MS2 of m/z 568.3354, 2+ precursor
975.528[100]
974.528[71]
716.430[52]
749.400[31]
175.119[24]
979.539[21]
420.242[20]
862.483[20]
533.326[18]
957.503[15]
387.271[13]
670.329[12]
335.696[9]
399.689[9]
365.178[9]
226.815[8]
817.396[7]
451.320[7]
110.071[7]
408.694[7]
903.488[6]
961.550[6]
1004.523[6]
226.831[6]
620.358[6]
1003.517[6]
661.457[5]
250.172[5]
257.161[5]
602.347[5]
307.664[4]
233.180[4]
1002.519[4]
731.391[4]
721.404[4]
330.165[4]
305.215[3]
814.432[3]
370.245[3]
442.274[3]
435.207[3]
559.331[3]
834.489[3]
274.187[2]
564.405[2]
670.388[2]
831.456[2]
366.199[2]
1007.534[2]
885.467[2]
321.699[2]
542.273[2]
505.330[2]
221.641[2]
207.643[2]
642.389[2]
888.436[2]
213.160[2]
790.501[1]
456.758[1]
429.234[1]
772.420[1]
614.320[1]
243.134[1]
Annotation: 175.119 y1+ +R, 274.187 y2+ +V, 387.271 y3+ +L, 716.430 y6+ +ISE, 420.242 b1+ +(+304.21)-D, 533.326 b2+ +I, 620.358 b3+ +S, 749.400 b4+ +E, 862.483 b5+ +L, 961.550 b6+ +V, 257.161 y2-NH3+, 370.245 y3-NH3+, 602.347 b3-H2O+, 731.391 b4-H2O+, 505.330 a2+, 721.404 a4+, 834.489 a5+, 559.331 p-H2O++, 330.165 internal ISE, 429.234 internal SELV, 305.215 tag ion
Candidate sequences:
1. (+304.21)-DISELVR - confident, 98%
Modifications: a TMTpro tag on the N-terminus | Chemical formula: C43[13C]7H87N11[15N]2O16 | Monoisotopic mass: 1134.6569 Da | Cleavages seen: 6 of 6 | Order taken from the database: none
Probable second peptide in the scan: (+304.21)-HGDDSAFGAYFGR (3+, m/z 568.61): 542.273 y4+, 614.320 b3+, 670.329 y6+, 817.396 y7+, 888.436 y8+

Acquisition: The digestion used trypsin. MS/MS acquired on Orbitrap Fusion Lumos.